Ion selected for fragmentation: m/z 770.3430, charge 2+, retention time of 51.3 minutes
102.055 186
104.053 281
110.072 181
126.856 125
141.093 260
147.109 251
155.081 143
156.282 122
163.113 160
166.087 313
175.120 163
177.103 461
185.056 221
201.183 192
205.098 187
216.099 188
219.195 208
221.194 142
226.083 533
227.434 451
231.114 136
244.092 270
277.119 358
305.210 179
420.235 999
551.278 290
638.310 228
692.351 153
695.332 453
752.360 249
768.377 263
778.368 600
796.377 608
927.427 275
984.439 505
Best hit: (+304.21)-DMSGTMGFNEF
ID confidence: high, 99%
Modifications: an iTRAQ 8-plex tag on the N-terminus
Monoisotopic mass: 1538.6688 Da
Share of listed intensity explained: 67%
Cleavages seen: 8 of 10
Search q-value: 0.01
Observed mass: 1538.671 Da
Cleavage: one end was not made by the enzyme
Stretches of unproven order: F8-E10
Ion assignments: imm. E = 102.06, imm. M = 104.05, y1+ = 166.09, internal GF-CO = 177.10, internal GF = 205.10, internal NE-CO = 216.10, internal NE-H2O = 226.08, internal NE = 244.09, y2-H2O+ = 277.12, tag ion = 305.21, b1+ = 420.24, b2+ = 551.28, b3+ = 638.31, b4+ = 695.33, b5-H2O+ = 778.37, b5+ = 796.38, b6+ = 927.43, b7+ = 984.44

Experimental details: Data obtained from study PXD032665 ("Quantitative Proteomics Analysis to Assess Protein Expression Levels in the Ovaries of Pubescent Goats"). Biological source: Capra hircus. Proteolysis was carried out with trypsin. Acquisition instrument: Q Exactive HF.